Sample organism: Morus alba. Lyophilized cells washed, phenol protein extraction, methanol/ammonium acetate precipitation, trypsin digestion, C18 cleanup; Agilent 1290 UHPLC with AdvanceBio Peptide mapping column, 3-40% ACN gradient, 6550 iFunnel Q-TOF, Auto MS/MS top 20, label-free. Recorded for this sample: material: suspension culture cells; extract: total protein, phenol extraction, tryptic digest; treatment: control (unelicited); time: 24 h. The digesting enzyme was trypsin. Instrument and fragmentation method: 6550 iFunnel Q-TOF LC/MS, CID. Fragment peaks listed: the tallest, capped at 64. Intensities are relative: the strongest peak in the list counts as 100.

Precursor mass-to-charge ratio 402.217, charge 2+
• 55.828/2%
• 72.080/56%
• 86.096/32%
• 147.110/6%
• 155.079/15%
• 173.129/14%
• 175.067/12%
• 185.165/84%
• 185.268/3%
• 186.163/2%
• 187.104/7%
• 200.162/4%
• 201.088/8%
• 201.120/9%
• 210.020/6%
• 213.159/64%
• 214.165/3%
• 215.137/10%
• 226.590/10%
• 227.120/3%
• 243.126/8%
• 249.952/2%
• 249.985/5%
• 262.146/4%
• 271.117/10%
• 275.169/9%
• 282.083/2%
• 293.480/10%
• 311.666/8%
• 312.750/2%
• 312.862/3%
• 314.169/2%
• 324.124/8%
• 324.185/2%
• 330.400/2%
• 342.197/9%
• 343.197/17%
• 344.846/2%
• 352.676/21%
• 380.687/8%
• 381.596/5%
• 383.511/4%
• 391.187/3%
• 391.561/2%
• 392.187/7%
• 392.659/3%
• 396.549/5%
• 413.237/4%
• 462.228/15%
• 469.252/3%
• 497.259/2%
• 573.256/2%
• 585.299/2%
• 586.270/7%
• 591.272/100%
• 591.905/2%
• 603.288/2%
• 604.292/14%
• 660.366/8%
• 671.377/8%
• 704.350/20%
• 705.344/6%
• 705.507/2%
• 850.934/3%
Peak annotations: y2 +SR = 262.146, y3 +E = 391.187, y4 +A = 462.228, y5 +E = 591.272, y6 +L = 704.350, y6 2+ = 352.676, b2 +VL = 213.159, b3 +E = 342.197, b4 +A = 413.237, y5-H2O = 573.256, b3-H2O = 324.185, a2 = 185.165, int(LEA) = 314.169, imm. V = 72.080, imm. L/I = 86.096
Candidate: VLEAESR (confidence 0.95)
Mods: none
Intensity explained: 59%
Cleavages seen: 5 of 6